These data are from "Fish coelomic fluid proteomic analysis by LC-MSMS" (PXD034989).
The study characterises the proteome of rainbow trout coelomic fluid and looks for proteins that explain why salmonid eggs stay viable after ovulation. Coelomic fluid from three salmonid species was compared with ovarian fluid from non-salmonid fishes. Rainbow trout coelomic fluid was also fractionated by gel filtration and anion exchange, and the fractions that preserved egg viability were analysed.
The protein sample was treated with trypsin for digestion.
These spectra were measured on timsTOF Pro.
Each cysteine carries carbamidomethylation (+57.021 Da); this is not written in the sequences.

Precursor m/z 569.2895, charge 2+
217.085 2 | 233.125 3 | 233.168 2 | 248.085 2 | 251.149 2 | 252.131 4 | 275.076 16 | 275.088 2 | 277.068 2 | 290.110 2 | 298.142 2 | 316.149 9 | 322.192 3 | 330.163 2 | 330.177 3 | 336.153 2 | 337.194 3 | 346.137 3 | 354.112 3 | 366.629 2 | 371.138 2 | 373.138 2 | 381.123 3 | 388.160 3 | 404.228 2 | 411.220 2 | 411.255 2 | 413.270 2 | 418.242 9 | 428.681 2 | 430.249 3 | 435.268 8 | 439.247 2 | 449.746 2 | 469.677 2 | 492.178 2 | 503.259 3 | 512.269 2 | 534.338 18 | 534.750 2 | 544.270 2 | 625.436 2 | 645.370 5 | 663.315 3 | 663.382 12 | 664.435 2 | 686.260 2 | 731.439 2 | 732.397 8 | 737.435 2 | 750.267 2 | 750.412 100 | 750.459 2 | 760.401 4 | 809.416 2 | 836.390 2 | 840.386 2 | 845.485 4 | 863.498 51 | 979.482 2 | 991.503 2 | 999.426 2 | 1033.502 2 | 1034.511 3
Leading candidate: NCISEVLFR
Confidence: high
Close rivals: none
Elemental formula: C49H80N14O15S | Theoretical neutral mass: 1136.5648 Da | Error: -0.3 ppm | Explained intensity: 72% | Bond coverage: 7 of 8 | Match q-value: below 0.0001 | Neutral mass: 1136.564 Da
What each peak is:
- 275.076: b2
- 298.142: int SEV-H2O
- 316.149: int SEV
- 322.192: y2
- 330.163: int ISE
- 371.138: b3-NH3
- 388.160: b3
- 418.242: y3-NH3
- 435.268: y3
- 503.259: y8-H2O^2+
- 512.269: y8^2+
- 534.338: y4
- 645.370: y5-H2O
- 663.382: y5
- 732.397: y6-H2O
- 750.412: y6
- 845.485: y7-H2O
- 863.498: y7